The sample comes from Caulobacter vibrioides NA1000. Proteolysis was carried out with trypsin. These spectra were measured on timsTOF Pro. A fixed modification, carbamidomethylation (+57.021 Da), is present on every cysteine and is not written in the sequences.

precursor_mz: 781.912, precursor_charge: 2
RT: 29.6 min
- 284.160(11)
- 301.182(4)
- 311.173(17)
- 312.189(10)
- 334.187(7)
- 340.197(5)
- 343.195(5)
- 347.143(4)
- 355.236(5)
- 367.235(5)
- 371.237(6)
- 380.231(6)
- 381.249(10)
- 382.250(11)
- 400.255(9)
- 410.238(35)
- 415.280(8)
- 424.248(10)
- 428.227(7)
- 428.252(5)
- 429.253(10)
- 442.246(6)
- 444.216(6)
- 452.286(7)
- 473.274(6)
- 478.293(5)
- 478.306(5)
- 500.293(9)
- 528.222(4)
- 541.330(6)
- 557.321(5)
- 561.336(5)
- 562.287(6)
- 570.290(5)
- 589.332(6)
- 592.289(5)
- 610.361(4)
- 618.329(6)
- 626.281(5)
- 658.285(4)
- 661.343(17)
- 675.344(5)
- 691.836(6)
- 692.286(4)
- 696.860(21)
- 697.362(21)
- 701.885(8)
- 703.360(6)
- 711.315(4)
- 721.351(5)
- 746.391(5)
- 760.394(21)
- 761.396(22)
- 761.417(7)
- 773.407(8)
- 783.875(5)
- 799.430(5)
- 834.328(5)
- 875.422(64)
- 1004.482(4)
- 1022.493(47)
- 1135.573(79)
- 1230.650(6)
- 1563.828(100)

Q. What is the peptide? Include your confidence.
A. AVASVLFDGGGKQDAK
Match confidence: 99%

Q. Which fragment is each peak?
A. 589.332 (y5), 760.394 (y8), 875.422 (y9), 1022.493 (y10), 1135.573 (y11), 661.343 (y13^2+), 696.860 (y14^2+), 746.391 (y15^2+), 428.252 (b5), 541.330 (b6), 1230.650 (b13), 444.216 (y4-NH3), 1004.482 (y10-H2O), 311.173 (b4-H2O), 410.238 (b5-H2O), 400.255 (a5), 773.407 (p-NH3^2+), 697.362 (y14^2+ isotope)

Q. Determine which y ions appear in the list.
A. y5, y8, y9, y10, y11, y13, y14 and y15.

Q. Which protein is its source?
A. DNA 3'-5' helicase (addA, A0A0H3CCR6), residues 248 to 263.

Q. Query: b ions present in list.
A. b5, b6 and b13.